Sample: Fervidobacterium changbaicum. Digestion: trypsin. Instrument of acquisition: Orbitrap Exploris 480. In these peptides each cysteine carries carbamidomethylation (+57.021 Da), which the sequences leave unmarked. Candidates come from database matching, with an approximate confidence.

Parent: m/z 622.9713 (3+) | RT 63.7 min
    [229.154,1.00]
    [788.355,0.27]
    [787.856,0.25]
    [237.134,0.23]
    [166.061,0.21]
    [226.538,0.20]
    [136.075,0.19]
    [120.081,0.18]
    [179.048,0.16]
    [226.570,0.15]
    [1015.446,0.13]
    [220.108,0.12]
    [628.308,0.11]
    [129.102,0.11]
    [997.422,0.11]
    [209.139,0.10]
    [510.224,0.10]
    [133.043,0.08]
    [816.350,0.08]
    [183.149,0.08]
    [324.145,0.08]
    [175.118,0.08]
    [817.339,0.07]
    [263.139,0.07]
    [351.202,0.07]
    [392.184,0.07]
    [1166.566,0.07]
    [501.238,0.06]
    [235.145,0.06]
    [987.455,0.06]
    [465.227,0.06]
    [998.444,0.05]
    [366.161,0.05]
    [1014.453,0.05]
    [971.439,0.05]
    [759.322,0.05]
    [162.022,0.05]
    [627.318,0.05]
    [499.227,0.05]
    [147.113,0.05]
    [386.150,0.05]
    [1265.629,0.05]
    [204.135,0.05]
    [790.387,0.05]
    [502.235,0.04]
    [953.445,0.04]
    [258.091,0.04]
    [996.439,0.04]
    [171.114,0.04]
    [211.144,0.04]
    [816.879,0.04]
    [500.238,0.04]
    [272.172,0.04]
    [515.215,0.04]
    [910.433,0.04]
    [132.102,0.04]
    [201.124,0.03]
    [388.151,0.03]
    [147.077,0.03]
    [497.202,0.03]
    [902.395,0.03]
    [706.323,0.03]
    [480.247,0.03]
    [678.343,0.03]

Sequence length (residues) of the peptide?
The peptide is 16 residues long.

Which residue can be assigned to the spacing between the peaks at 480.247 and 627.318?
The residue matching the gap of 147.071 is phenylalanine (F), residue mass 147.068.

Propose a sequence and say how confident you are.
VHPMHVGGVYYFEFGK [confident]

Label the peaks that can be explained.
120.081: imm. F
129.102: y1-H2O
136.075: imm. Y
147.113: y1
204.135: y2
209.139: a2
237.134: b2
351.202: y3
366.161: internal HPM
465.227: b4
480.247: y4
627.318: y5
790.387: y6
953.445: y7
1166.566: y10
1265.629: y11

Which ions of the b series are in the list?
b2 and b4.